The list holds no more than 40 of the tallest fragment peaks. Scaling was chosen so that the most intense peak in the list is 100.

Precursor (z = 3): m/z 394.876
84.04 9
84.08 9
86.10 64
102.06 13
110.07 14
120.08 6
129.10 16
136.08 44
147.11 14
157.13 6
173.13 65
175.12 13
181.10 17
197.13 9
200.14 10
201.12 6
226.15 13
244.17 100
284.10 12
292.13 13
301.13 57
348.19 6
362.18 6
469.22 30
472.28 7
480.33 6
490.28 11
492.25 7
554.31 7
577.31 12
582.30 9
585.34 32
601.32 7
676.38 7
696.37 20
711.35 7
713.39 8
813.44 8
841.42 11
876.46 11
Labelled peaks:
| m/z | ion |
|---|---|
| 147.11 | y1 +K |
| 244.17 | y2 +P |
| 472.28 | y4 +ID |
| 601.32 | y5 +E |
| 301.13 | b2 +YH |
| 582.30 | b5 +PAI |
| 711.35 | b6 +E |
| 129.10 | y1-H2O |
| 226.15 | y2-H2O |
| 554.31 | a5 |
| 84.04 | immonium E-H2O |
| 84.08 | immonium K-NH3 |
| 86.10 | immonium L/I |
| 102.06 | immonium E |
| 110.07 | immonium H |
| 136.08 | immonium Y |
Putative peptide: YHPAIEIDPK - secure
Modifications: none | Formula: C55H83N13O16 | Theoretical neutral mass: 1181.6081 Da | Matched intensity: 54% | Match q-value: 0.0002 | Residues the ladder does not order: Y1-H2, P3-I5, I7-D8

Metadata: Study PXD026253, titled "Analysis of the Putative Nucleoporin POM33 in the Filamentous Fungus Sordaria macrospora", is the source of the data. The analysed material came from Sordaria macrospora. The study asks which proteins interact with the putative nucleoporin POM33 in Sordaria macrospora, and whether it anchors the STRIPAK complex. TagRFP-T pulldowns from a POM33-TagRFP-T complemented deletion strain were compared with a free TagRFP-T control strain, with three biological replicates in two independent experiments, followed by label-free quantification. The sample: material: mycelium; medium: biomalt maize medium (BMM), liquid; time: 3 days growth; extract: anti-TagRFP-T pulldown, in-gel tryptic digest. For digestion, trypsin was used. MS used: Q Exactive HF. The software merged each recognised isotope cluster into one peak at charge 1.